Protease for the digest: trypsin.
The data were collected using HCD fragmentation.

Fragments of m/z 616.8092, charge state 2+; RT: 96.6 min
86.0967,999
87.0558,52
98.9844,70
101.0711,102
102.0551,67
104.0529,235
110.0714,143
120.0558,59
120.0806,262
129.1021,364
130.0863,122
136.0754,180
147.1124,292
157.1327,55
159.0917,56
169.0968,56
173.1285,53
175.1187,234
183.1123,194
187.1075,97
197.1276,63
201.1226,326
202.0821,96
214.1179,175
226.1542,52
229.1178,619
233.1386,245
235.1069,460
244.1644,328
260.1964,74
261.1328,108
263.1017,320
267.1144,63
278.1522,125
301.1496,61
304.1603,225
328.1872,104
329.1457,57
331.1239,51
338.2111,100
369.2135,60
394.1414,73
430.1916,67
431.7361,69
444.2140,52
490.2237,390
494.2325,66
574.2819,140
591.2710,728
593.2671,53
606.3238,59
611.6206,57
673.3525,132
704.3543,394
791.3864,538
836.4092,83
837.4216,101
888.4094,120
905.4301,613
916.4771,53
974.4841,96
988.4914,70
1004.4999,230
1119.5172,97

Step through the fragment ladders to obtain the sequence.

Precursor neutral mass is 1231.604 Da (m/z 616.8092, charge state 2+).

y ladder, starting at 19.018 for water plus a proton, read from the C-terminus:
y1 175.1187: +156.1009 = R
y2 304.1603: +129.0416 = E
y ion 490.2237: +186.0634 = a gap that could be W, or A + D, or E + G
y ion 591.2710: +101.0473 = T
y ion 704.3543: +113.0833 = L/I
y ion 791.3864: +87.0321 = S
y ion 905.4301: +114.0437 = N
y ion 1004.4999: +99.0698 = V
y ion 1119.5172: +115.0173 = D
Delta (MH+ - last y): 113.09 = L/I

b ions read from the N-terminal end; the starting point is a proton (1.007):
b2 229.1178: +228.1105 = a gap that could be D + L/I, or E + V, or M + P
b3 328.1872: +99.0694 = V

These singly charged ions give only part of the sequence: LDVNSLT<186.0634>ER. Any L could be I.

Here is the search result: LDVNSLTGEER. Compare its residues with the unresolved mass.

186.0634 Da is GE, whose residues add up to 186.064.
The whole peptide comes to 1231.604 Da, against 1231.604 measured.

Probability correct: 99%
Annotated peaks: immonium L/I (86.0967) | immonium N (87.0558) | immonium E (102.0551) | y1+ (175.1187) | a2+ (201.1226) | int NS (202.0821) | int VN (214.1179) | b2+ (229.1178) | int VNS (301.1496) | y2+ (304.1603) | b3+ (328.1872) | int DVN (329.1457) | y8-H2O++ (444.2140) | y4+ (490.2237) | y5+ (591.2710) | y6+ (704.3543) | y7+ (791.3864) | y8-NH3+ (888.4094) | y8+ (905.4301) | y9+ (1004.4999) | y10+ (1119.5172)